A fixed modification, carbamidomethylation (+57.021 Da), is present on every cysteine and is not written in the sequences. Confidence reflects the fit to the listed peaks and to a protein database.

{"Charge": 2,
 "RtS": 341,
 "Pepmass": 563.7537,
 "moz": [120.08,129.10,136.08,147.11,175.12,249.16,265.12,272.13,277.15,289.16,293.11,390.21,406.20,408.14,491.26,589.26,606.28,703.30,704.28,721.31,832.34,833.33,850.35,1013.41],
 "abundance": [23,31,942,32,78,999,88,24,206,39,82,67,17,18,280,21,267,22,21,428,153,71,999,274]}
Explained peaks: Y immonium at 136.08; y1 at 175.12; a2 at 249.16; int. YE-CO at 265.12; y2-NH3 at 272.13; b2 at 277.15; y2 at 289.16; int. YE at 293.11; y3 at 390.21; b3 at 406.20; int. YED at 408.14; y4 at 491.26; y5-NH3 at 589.26; y5 at 606.28; y6-H2O at 703.30; y6-NH3 at 704.28; y6 at 721.31; y7-H2O at 832.34; y7 at 850.35; y8 at 1013.41
Interpretation: LYEDDTTNR
Est. probability: 99%
Other possibilities: nothing close
Mods: none | Formula: C46H71N13O20 | Explained intensity: 97% | Bond coverage: 8 of 8 | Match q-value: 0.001 | Source protein: Guanine nucleotide-binding protein alpha-1 subunit (gpaA, P16894) | Precursor neutral mass: 1125.493 Da

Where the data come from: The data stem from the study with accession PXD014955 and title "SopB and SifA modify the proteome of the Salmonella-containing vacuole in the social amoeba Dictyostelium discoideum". Species listed for the study: Dictyostelium discoideum and Salmonella enterica subsp. enterica serovar Typhimurium str. 14028S. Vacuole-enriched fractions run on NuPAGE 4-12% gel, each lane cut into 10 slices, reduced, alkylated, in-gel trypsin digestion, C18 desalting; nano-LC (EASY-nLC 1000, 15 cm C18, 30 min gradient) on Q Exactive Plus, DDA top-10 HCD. Sample conditions: fraction: gel slice 7. The enzyme used for digestion was trypsin. Fragmentation mode: HCD.